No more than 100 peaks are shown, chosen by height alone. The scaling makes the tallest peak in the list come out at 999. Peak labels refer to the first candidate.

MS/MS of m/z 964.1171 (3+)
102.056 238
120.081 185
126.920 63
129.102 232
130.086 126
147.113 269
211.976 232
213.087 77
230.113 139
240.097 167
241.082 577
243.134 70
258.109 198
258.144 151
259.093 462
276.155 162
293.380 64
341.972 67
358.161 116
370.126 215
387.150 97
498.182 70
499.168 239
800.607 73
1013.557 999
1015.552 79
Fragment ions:
mz,ion
147.113,y1 +K
276.155,y2 +E
1013.557,y8
258.109,b2 +QE
387.150,b3 +E
129.102,y1-H2O
130.086,y1-NH3
258.144,y2-H2O
240.097,b2-H2O
241.082,b2-NH3
370.126,b3-NH3
498.182,b4-H2O
499.168,b4-NH3
230.113,a2
213.087,DP internal
243.134,EL internal
259.093,EE internal
358.161,DEL internal
102.056,E immonium
120.081,F immonium
Best candidate: QEEELFEDELLEEEDPREELIEK, probability 60%
Observed mass: 2889.329 Da

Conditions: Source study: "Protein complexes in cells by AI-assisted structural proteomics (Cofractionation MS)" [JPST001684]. Sample organism: Bacillus subtilis subsp. subtilis str. 168. Recorded for this sample: strain: 168. Enzyme used for proteolysis: trypsin. Mass spectrometer used: Q Exactive.